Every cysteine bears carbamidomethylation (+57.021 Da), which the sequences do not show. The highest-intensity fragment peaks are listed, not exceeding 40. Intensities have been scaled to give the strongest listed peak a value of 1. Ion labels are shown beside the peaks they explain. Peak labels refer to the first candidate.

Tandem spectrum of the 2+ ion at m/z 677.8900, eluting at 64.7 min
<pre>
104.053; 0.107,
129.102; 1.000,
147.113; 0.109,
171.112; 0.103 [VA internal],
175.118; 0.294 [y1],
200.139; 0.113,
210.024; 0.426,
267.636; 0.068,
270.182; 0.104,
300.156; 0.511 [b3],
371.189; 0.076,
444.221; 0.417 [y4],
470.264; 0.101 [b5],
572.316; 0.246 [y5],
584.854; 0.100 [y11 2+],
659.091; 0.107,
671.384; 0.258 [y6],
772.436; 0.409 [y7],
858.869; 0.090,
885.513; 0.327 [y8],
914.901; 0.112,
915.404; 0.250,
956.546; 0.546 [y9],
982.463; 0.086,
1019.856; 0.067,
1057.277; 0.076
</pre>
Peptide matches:
* GELVALTVKPGDR [high]
Molecular formula: C59H103N17O19 | Theoretical neutral mass: 1353.7616 Da | Error: +2.8 ppm | Backbone bonds with an ion: 9 of 12 | Source protein: 10 kDa heat shock protein, mitochondrial (CELE_Y22D7AL.10, Q965Q1)

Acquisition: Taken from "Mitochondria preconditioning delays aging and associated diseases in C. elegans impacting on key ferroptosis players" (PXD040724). Origin (species): Caenorhabditis elegans. Recorded for this sample: material: whole worms; extract: tryptic digest of worm lysate. Enzyme used for proteolysis: trypsin. Mass spectrometer used: Q Exactive.